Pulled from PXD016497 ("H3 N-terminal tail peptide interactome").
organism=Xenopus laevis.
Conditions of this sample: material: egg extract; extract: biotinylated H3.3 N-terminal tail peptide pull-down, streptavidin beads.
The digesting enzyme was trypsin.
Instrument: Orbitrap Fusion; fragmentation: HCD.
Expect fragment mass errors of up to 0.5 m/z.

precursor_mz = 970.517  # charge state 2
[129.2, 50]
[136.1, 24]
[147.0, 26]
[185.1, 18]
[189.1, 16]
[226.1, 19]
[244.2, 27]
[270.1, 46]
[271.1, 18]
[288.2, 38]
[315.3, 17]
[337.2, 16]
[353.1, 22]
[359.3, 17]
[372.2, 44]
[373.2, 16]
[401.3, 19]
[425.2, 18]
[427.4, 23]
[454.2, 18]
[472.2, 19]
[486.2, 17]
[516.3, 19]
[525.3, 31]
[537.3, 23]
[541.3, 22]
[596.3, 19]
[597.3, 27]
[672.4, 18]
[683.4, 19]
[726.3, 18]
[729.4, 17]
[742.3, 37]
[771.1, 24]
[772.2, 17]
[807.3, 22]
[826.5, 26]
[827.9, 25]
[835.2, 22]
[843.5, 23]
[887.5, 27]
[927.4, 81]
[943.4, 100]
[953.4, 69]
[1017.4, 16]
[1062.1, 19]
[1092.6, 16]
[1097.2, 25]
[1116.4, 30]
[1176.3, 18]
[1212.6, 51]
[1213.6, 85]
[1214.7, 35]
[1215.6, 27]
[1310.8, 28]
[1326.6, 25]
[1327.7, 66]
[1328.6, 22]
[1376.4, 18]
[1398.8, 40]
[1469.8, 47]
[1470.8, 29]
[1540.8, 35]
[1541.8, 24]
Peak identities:
  147.0 y(1)
  189.1 b(2)
  270.1 b(3)-H2O
  288.2 b(3)
  372.2 y(3)
  401.3 b(4)
  454.2 b(5)-H2O
  472.2 b(5)
  486.2 y(4)
  525.3 b(6)-H2O
  596.3 b(7)-H2O
  597.3 b(7)-NH3
  672.4 y(5)
  887.5 y(7)
  1212.6 y(10)
  1326.6 y(11)
Candidate: TSVLAAANPVESQWNPKK (99%)
Modified residues: none; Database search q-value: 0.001; Measured neutral mass: 1939.019 Da